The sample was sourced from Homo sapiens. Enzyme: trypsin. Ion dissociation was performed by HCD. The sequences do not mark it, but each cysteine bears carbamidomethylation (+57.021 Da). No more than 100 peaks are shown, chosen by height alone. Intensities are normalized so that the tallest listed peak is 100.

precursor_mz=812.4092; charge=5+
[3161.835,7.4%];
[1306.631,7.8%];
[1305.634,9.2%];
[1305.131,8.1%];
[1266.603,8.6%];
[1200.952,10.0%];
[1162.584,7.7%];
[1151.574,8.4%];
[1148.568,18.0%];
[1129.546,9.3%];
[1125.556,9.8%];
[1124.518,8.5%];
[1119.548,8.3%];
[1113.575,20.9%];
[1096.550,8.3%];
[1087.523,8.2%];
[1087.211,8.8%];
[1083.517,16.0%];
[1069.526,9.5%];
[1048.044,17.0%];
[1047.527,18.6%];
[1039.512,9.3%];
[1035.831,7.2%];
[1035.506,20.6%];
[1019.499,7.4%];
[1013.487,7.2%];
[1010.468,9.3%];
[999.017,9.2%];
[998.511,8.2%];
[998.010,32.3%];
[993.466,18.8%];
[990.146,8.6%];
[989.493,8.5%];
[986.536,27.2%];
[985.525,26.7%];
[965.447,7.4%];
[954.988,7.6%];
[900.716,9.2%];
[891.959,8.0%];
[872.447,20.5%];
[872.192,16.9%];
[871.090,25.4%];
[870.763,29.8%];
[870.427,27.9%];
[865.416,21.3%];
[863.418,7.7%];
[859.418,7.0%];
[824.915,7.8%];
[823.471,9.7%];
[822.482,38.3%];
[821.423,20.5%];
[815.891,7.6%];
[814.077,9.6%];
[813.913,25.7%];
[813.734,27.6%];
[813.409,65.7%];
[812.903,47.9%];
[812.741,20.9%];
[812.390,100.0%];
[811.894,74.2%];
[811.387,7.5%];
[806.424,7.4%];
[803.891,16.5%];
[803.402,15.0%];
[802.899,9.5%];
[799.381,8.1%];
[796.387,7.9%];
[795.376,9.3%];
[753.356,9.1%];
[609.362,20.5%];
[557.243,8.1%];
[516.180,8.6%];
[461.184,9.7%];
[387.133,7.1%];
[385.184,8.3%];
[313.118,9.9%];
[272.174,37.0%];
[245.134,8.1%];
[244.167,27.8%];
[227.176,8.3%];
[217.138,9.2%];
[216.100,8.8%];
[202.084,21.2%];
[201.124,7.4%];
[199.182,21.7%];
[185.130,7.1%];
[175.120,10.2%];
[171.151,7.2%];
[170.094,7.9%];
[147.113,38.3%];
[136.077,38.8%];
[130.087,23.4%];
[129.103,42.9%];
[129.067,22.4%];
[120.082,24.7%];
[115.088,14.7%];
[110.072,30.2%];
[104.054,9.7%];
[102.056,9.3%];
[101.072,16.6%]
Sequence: AGSNMLLIGVHGPTTPCEEVSMKHVGNQQYNVTYVVK
How sure: highly likely
Other contenders: none
Mods: only the fixed ones
Error: +5.8 ppm
Cleavages seen: 12 of 36
Species: Homo sapiens
Assigned peaks:
y1: 147.113
y5: 609.362
y7: 822.482
y8: 985.525
y9: 1113.575
y14++: 824.915
y17++: 998.010
y18++: 1047.527
y22++: 1305.131
y22+++: 870.427
b2: 129.067
b3: 216.100
b5: 461.184
y1-H2O: 129.103
y1-NH3: 130.087
y9-NH3: 1096.550
y17-NH3++: 989.493
b4-NH3: 313.118
b6-NH3: 557.243
a2: 101.072
PCE internal: 387.133
PCEE internal: 516.180
imm E: 102.056
imm M: 104.054
imm H: 110.072
imm Y: 136.077
y22+++ isotope: 870.763
y22+++ 2nd isotope: 871.090
y8 isotope: 986.536
y17++ isotope: 998.511
y17++ 2nd isotope: 999.017
y22++ isotope: 1305.634